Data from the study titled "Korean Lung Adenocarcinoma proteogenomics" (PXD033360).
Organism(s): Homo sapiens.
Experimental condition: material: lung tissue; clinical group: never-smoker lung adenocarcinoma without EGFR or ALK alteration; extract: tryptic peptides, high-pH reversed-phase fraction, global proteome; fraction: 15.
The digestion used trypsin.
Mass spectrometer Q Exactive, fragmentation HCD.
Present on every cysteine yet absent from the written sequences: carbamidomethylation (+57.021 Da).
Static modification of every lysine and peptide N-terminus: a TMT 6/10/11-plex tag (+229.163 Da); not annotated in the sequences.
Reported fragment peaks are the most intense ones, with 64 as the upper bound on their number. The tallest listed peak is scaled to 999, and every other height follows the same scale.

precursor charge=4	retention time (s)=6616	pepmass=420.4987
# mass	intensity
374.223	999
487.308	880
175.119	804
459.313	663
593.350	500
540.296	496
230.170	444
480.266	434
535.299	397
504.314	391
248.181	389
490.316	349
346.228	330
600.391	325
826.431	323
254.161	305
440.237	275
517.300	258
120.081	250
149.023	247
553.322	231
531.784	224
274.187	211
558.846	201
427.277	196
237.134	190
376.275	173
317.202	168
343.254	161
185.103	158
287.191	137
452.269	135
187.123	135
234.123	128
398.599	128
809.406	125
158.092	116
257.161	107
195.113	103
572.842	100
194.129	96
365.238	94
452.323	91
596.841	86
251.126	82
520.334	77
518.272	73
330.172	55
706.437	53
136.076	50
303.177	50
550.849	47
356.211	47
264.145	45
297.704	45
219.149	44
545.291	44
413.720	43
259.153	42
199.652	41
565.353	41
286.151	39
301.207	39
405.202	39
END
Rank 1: GSLLPRPGHNFVR [confident, 99%]
Modified residues: only the fixed ones | Formula: C73[13C]4H124N23[15N]O18 | Intensity explained: 60% | From protein: Protein YIPF2 (YIPF2, Q9BWQ6) | Protein positions: 100-112 | Species: Homo sapiens | Observed mass: 1677.966 Da | Order taken from the database: P5-R6, P7-G8, N10-F11
Fragment annotation: 175.119 [y1]; 274.187 [y2]; 535.299 [y4]; 826.431 [y7]; 413.720 [y7(2+)]; 540.296 [y9(2+)]; 596.841 [y10(2+)]; 287.191 [b1]; 374.223 [b2]; 487.308 [b3]; 600.391 [b4]; 427.277 [b6(2+)]; 504.314 [b8(2+)]; 572.842 [b9(2+)]; 158.092 [y1-17]; 257.161 [y2-17]; 518.272 [y4-17]; 809.406 [y7-17]; 405.202 [y7-17(2+)]; 531.784 [y9-17(2+)]; 356.211 [b2-18]; 346.228 [a2]; 459.313 [a3]; 254.161 [int. PR]; 545.291 [int. PRPGH]; 120.081 [F immonium]; 230.170 [cleaved tag]